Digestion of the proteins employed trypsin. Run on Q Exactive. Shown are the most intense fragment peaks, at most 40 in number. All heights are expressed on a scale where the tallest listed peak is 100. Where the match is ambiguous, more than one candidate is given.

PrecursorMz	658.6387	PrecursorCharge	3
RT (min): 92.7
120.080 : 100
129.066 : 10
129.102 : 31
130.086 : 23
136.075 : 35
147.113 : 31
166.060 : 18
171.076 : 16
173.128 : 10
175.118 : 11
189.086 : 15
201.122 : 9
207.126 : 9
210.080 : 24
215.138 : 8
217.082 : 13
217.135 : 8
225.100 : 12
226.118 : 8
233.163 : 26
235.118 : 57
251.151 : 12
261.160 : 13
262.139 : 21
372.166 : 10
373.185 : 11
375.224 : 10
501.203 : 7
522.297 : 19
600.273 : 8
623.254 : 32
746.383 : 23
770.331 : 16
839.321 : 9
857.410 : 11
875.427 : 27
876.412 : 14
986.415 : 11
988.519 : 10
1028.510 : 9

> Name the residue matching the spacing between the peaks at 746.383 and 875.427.
Gap 129.044: glutamate (E), residue mass 129.043.

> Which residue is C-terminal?
K, lysine.

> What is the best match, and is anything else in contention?
TDPHLC[Carbamidomethyl]DFLESHFLDK
Est. probability: 0.99

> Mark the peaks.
[(120.080, "imm. F"), (235.118, "int. PH"), (129.102, "y1-H2O"), (147.113, "y1"), (875.427, "y7"), (746.383, "y6"), (130.086, "y1-NH3"), (262.139, "y2"), (522.297, "y4"), (770.331, "int. PHLC[Carbamidomethyl]DF"), (189.086, "a2"), (261.160, "int. FL"), (217.082, "b2"), (251.151, "int. HL"), (225.100, "int. SH"), (857.410, "y7-H2O"), (986.415, "b8"), (988.519, "y8"), (372.166, "int. SHF"), (375.224, "y3"), (207.126, "int. PH-CO"), (839.321, "b7")]

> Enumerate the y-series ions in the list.
y1, y2, y3, y4, y6, y7 and y8.